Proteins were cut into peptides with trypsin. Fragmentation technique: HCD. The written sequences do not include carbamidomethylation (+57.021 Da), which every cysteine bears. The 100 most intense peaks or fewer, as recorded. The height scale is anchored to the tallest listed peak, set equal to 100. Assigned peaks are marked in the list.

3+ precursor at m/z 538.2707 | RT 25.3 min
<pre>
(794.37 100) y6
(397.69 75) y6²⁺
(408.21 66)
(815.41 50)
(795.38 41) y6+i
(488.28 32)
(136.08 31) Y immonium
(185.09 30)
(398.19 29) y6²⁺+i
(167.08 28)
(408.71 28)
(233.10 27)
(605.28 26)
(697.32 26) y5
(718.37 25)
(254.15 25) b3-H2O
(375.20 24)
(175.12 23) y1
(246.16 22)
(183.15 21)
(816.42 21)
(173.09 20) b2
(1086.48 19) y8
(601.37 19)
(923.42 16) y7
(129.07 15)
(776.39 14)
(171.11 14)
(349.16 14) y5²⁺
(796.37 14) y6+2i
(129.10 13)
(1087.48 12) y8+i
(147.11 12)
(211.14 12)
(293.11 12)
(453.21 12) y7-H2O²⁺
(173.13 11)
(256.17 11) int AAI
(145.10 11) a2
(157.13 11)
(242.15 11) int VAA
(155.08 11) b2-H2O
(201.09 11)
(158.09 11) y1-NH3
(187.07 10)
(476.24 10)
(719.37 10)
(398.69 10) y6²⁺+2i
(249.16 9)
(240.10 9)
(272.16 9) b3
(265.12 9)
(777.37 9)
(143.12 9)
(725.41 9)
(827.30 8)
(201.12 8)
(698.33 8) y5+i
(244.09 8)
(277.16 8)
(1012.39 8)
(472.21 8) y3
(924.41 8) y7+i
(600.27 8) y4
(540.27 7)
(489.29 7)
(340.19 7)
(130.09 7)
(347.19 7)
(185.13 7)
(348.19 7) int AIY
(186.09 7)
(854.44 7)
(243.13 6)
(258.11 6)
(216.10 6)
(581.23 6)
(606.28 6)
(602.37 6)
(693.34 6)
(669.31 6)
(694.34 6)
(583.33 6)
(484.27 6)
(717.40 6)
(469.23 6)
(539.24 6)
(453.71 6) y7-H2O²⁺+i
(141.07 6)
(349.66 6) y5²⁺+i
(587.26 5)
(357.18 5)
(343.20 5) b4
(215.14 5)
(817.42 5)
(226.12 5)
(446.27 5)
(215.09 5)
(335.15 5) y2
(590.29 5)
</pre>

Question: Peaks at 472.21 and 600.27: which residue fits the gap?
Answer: For a gap of 128.06, the match is glutamine (Q), with residue mass 128.06.

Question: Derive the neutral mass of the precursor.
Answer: The calculation (m/z − 1.00728) × 3 returns 1611.790 Da.

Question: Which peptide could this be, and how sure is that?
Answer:
  ATVAAIYEPPQHCR, 0.99
Likely interfering peptide: GQEHEMDGQLIEAR (3+, m/z 538.25): b2 = 186.09, y2 = 246.16, y3 = 375.20, y4 = 488.28, b5 = 581.23, y5 = 601.37, b7 = 827.30